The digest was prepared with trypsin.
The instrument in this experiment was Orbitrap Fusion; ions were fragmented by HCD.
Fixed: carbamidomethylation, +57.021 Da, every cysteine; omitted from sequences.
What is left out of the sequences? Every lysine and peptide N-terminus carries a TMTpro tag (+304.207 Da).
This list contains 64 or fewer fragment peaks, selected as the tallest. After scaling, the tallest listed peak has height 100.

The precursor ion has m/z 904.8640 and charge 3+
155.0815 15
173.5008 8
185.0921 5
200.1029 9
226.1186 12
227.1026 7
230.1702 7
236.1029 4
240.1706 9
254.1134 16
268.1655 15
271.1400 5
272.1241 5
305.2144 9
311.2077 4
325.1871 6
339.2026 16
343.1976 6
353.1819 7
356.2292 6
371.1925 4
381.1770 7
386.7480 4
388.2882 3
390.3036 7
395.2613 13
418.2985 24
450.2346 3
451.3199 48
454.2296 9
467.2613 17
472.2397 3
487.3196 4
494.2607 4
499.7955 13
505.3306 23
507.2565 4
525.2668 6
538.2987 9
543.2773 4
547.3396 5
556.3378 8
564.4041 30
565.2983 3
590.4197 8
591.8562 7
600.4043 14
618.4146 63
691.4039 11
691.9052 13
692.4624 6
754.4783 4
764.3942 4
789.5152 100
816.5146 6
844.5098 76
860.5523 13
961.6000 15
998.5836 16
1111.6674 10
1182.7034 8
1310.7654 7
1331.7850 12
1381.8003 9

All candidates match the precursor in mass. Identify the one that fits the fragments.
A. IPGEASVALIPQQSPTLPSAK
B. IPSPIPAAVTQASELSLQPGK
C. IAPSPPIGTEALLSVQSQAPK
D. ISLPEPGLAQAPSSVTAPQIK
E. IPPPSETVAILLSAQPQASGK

D fits best. b and y ions matched in the spectrum: 2 for A, 2 for B, 2 for C, 17 for D and 2 for E.

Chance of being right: 0.99
What each peak is: PG internal 155.0815; PS internal 185.0921; AQ internal 200.1029; PQ internal 226.1186; PE internal 227.1026; PSS-H2O internal 254.1134; PGL internal 268.1655; AQA internal 271.1400; PSS internal 272.1241; cleaved tag 305.2144; PQI internal 339.2026; PSSV internal 371.1925; PEPG internal 381.1770; y4-NH3++ 386.7480; a1+ 390.3036; y4++ 395.2613; b1+ 418.2985; y1+ 451.3199; PGLAQ internal 467.2613; PSSVT internal 472.2397; b2-H2O+ 487.3196; PEPGL internal 494.2607; b2+ 505.3306; PGLAQA internal 538.2987; PSSVTA internal 543.2773; y2+ 564.4041; PEPGLA internal 565.2983; a3+ 590.4197; b3-H2O+ 600.4043; b3+ 618.4146; y3+ 692.4624; y4+ 789.5152; a5+ 816.5146; b5+ 844.5098; y5+ 860.5523; y6+ 961.6000; b7+ 998.5836; b8+ 1111.6674; b9+ 1182.7034; b10+ 1310.7654; y10+ 1331.7850; b11+ 1381.8003